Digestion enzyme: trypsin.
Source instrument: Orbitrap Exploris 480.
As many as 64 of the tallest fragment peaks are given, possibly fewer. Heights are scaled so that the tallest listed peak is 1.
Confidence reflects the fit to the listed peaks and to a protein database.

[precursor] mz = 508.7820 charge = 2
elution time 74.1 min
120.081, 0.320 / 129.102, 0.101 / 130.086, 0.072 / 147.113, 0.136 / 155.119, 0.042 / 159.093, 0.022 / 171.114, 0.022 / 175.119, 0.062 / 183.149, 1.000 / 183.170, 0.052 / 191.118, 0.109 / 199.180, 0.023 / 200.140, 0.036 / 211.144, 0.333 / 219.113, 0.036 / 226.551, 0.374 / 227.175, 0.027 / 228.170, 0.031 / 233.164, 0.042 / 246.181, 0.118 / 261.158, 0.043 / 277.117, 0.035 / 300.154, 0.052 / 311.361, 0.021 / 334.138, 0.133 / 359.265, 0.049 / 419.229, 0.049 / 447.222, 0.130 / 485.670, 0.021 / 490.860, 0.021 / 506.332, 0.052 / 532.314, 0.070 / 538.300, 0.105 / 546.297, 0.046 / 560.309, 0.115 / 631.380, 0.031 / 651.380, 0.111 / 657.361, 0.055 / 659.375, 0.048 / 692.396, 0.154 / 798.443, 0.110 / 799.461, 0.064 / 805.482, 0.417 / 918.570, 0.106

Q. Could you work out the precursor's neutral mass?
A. The value is 1015.549 Da, the product of (m/z − 1.00728) and 2.

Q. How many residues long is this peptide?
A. Its length is 8 residues.

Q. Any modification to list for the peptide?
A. No, there is none to report.

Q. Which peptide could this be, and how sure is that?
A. AFFISYIR (0.95)

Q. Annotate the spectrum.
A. 120.081 [F immonium], 175.119 [y1], 191.118 [a2], 219.113 [b2], 538.300 [y4], 651.380 [y5], 798.443 [y6]

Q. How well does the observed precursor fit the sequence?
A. The theoretical value, m/z 508.7818, yields a relative error of +0.3 ppm.

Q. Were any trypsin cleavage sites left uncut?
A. None.